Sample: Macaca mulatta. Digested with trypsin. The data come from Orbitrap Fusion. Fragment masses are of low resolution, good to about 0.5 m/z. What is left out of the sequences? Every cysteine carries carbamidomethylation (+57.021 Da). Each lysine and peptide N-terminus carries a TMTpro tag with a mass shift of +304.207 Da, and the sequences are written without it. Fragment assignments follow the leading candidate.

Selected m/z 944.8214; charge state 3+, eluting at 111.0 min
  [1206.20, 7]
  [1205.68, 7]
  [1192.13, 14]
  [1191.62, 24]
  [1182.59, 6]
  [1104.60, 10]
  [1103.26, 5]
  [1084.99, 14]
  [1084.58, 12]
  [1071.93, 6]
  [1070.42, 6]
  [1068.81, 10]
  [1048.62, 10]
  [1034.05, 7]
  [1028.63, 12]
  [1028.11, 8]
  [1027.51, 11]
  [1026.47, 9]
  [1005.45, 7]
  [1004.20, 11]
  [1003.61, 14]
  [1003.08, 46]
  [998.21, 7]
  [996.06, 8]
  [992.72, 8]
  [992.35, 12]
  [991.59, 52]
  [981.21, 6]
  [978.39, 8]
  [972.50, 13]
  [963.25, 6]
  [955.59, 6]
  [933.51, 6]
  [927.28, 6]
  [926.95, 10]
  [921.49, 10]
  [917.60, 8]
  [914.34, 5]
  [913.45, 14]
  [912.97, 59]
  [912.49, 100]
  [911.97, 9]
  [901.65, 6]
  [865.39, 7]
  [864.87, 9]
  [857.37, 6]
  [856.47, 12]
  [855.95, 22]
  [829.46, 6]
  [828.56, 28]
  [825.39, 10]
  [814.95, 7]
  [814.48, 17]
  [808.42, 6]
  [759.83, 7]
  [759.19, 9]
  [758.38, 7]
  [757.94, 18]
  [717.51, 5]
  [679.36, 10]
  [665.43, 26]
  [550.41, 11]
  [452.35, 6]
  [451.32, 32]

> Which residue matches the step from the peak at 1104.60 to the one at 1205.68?
The spacing of 101.08 matches threonine (T), whose residue mass is 101.05.

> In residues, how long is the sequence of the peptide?
Residue count: 19.

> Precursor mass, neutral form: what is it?
Result 2831.442 Da; calc: (m/z − 1.00728) × 3.

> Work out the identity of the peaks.
451.32 y1+ +K; 550.41 y2+ +V; 665.43 y3+ +D; 828.56 y4+ +Y; 991.59 y5+ +Y; 1104.60 y6+ +I; 1205.68 y7+ +T; 1034.05 y15++; 679.36 b3+ +CTI; 1027.51 b7+; 757.94 b11++; 814.48 b12++ +I; 864.87 b13++ +T; 921.49 b14++ +I; 1003.08 b15++ +Y; 1084.99 b16++ +Y; 1191.62 b18++ +DV; 855.95 b13-H2O++; 1182.59 b18-H2O++; 912.49 b14-H2O++ or a6+; 452.35 y1+ isotope; 829.46 y4+ isotope

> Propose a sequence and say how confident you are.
{"CTISSSSPCMVITIYYDVK": 0.99}

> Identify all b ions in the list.
b3, b7, b11, b12, b13, b14, b15, b16 and b18.